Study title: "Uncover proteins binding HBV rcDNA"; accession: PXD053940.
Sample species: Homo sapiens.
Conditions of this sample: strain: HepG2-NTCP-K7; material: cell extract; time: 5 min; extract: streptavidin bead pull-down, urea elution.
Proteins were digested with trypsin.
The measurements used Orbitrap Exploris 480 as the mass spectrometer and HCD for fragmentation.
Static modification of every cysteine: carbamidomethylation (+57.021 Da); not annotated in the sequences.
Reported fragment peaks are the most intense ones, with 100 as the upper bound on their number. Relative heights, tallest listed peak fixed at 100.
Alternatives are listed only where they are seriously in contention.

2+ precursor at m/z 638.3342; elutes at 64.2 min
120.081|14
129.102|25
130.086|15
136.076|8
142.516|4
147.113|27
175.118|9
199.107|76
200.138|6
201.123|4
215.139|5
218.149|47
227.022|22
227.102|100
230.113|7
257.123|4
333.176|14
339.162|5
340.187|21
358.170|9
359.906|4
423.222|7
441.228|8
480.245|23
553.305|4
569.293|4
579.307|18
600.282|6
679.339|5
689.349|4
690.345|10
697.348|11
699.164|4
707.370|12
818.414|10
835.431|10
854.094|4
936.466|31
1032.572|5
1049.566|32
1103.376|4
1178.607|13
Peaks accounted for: 147.113 -> y1+, 218.149 -> y2+, 333.176 -> y3+, 480.245 -> y4+, 579.307 -> y5+, 707.370 -> y6+, 835.431 -> y7+, 936.466 -> y8+, 1049.566 -> y9+, 1178.607 -> y10+, 227.102 -> b2+, 340.187 -> b3+, 441.228 -> b4+, 569.293 -> b5+, 697.348 -> b6+, 129.102 -> y1-H2O+, 130.086 -> y1-NH3+, 200.138 -> y2-H2O+, 201.123 -> y2-NH3+, 689.349 -> y6-H2O+, 690.345 -> y6-NH3+, 818.414 -> y7-NH3+, 423.222 -> b4-H2O+, 679.339 -> b6-H2O+, 199.107 -> a2+, 215.139 -> internal-LT, 230.113 -> internal-TQ, 257.123 -> internal-QQ, 358.170 -> internal-TQQ, 120.081 -> immonium F
Rank 1: PELTQQVFDAK
How sure: 99%
Modified residues: none; Error: +2.5 ppm; Share of listed intensity explained: 88%; Cleavages seen: 10 of 10; Organism: Homo sapiens